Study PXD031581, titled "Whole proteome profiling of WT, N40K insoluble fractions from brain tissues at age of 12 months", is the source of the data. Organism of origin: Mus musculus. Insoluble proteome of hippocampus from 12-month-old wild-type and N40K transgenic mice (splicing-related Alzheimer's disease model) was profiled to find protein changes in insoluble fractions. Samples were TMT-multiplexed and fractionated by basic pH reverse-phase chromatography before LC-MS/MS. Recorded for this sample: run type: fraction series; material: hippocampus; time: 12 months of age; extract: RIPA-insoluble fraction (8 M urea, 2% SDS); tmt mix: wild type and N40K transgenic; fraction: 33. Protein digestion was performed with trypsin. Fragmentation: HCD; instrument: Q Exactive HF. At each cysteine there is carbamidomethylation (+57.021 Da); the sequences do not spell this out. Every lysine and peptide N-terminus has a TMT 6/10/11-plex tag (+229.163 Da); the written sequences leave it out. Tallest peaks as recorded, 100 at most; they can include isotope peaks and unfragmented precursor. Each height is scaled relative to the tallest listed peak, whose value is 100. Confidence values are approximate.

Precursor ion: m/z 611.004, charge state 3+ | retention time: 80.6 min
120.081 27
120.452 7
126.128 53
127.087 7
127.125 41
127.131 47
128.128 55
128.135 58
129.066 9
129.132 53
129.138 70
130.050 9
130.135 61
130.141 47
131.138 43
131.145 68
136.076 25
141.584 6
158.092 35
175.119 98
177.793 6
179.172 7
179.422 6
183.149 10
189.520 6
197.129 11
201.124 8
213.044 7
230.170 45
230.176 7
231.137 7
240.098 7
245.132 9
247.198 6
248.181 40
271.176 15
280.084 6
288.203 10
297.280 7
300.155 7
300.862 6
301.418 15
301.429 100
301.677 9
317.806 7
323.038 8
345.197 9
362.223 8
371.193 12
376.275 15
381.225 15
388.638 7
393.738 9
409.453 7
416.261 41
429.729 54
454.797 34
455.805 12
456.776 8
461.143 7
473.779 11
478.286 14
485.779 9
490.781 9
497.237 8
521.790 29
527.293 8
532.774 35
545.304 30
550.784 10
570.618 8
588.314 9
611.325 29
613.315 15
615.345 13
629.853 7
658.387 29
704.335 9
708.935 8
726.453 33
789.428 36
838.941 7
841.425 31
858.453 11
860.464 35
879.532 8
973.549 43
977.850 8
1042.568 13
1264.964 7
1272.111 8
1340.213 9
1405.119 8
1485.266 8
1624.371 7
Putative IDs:
- DRELDIAMIEQLR, firm
Elemental formula: C75[13C]4H136N21[15N]O25S
Matched intensity: 61%
Protein: Leucine-rich repeat and calponin homology domain-containing protein 1 (Lrch1, P62046)
Position in protein: 431-443
Species: Mus musculus
Observed mass: 1829.990 Da
Order taken from the database: R2-D5
Annotation: 126.13 is tag reporter, 127.13 is tag reporter, 127.13 is tag reporter, 128.13 is tag reporter, 128.14 is tag reporter, 129.13 is tag reporter, 129.14 is tag reporter, 130.14 is tag reporter, 130.14 is tag reporter, 131.14 is tag reporter, 131.15 is tag reporter, 158.09 is y1-NH3, 175.12 is y1, 230.17 is cleaved tag, 245.13 is int. MI, 271.18 is y2-NH3, 288.20 is y2, 300.16 is int. DIA, 345.20 is b1, 371.19 is int. IEQ, 416.26 is y3, 429.73 is b5++, 521.79 is b7++, 527.29 is y4-H2O, 545.30 is y4, 613.32 is b3-NH3, 658.39 is y5, 789.43 is y6, 841.43 is b5-NH3, 858.45 is b5, 860.46 is y7, 973.55 is y8, 1042.57 is b7